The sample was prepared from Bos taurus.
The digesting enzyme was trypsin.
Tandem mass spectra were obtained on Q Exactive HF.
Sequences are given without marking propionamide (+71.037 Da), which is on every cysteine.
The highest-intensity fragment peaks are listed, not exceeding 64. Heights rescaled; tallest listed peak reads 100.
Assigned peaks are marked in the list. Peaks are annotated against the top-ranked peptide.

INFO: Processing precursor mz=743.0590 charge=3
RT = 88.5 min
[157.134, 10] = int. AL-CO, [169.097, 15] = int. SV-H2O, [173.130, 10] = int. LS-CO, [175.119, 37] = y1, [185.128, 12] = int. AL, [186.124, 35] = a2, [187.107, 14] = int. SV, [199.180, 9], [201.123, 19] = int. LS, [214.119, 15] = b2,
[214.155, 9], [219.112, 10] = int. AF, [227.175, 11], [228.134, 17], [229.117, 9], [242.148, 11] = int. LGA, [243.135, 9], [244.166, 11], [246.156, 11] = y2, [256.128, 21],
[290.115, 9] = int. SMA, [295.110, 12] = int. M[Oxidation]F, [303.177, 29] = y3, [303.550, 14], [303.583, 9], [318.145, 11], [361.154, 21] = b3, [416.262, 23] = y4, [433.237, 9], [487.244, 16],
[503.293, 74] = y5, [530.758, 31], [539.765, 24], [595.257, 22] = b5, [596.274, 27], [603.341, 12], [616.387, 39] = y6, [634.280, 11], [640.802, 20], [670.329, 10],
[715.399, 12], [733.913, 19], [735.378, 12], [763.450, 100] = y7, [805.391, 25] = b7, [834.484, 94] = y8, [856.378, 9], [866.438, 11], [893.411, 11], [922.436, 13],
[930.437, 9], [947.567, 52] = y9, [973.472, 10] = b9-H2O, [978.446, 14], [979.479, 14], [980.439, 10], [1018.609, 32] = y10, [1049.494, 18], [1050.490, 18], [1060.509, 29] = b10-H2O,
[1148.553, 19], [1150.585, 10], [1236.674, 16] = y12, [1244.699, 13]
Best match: NVM[Oxidation]FSPLSVSMALAFLSLGAR
How sure: 0.99
Mods: oxidation on M3
Error: +0.5 ppm
Cleavages seen: 15 of 20
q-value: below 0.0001
Neutral mass: 2226.155 Da
Order taken from the database: N1-V2, F4-S5, P6-L7, S8-V9, S10-M11